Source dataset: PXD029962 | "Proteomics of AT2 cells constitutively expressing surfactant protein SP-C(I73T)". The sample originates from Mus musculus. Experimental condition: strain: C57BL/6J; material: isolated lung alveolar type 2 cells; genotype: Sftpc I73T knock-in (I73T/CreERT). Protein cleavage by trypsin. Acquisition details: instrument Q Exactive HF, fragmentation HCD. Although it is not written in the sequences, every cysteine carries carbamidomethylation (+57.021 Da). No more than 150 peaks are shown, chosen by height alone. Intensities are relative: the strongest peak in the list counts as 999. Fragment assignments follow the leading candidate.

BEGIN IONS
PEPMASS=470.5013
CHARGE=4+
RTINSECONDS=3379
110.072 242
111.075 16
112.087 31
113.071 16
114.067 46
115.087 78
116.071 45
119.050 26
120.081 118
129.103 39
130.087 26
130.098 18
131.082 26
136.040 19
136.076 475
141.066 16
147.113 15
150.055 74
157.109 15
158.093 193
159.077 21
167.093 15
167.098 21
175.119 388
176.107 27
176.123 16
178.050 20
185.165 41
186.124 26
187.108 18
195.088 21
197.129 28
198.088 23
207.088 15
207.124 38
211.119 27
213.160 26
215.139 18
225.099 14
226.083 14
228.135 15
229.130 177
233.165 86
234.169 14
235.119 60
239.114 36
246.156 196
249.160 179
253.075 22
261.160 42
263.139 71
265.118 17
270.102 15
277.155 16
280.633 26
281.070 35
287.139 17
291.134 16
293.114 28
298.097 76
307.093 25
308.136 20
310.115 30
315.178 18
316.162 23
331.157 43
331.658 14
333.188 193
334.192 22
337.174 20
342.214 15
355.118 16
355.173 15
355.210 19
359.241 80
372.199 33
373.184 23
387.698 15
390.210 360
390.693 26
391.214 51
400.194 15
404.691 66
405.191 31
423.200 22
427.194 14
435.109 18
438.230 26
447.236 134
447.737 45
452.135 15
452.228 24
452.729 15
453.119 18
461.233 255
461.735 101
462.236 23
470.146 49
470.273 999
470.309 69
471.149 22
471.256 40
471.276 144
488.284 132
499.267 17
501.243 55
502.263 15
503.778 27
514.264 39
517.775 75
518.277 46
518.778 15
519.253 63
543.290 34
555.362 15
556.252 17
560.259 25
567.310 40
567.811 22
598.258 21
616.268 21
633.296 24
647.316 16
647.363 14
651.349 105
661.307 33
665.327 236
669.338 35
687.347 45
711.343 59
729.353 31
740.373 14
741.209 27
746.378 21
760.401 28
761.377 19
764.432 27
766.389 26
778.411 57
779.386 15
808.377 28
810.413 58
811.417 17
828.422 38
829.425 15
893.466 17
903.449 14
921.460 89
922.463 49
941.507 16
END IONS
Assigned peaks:
y1 +R: 175.119
y2 +A: 246.156
y3 +S: 333.188
y3^2+: 167.098
y4 +G: 390.210
y5 +E: 519.253
y6 +N: 633.296
y7 +L: 746.378
b2 +IF: 261.160
b4 +TH: 499.267
b6 +ST: 687.347
b8 +PH: 921.460
b8^2+: 461.233
b9^2+ +I: 517.775
b10^2+ +V: 567.310
y1-H2O: 157.109
y1-NH3: 158.093
y2-NH3: 229.130
y3-H2O: 315.178
y3-NH3: 316.162
y4-H2O: 372.199
y4-NH3: 373.184
y5-H2O: 501.243
y6-NH3: 616.268
y7-NH3: 729.353
y8-NH3: 828.422
y9-NH3: 941.507
b6-H2O: 669.338
b7-H2O: 766.389
b8-H2O: 903.449
b8-H2O^2+: 452.228
a2: 233.165
a4: 471.276
a8: 893.466
internal SA-CO: 131.082
internal SA-H2O: 141.066
internal SA: 159.077
internal IV-CO: 185.165
internal HS-H2O: 207.088
internal PH-CO: 207.124
internal TH-CO: 211.119
internal IV: 213.160
internal HS: 225.099
internal LN: 228.135
internal PH: 235.119
internal TH: 239.114
internal HSTP: 423.200
internal THST: 427.194
Imm-H: 110.072
Imm-R-NH3: 112.087
Imm-F: 120.081
Imm-H M+1: 111.075
y1 M+1: 176.123
a2 M+1: 234.169
y3 M+1: 334.192
y4 M+1: 391.214
b8-H2O^2+ M+1: 452.729
b8^2+ M+1: 461.735
b8^2+ M+2: 462.236
b9^2+ M+1: 518.277
b9^2+ M+2: 518.778
b10^2+ M+1: 567.811
y8-NH3 M+1: 829.425
b8 M+1: 922.463
Peptide call: IFTHSTPHIVLNEGSAR
Match probability: 99%
Molecular formula: C83H131N25O25
Error: +0.7 ppm
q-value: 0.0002
Species: Mus musculus
Neutral mass: 1877.976 Da
Residues the ladder does not order: I1-F2, T3-H4, S5-T6, P7-H8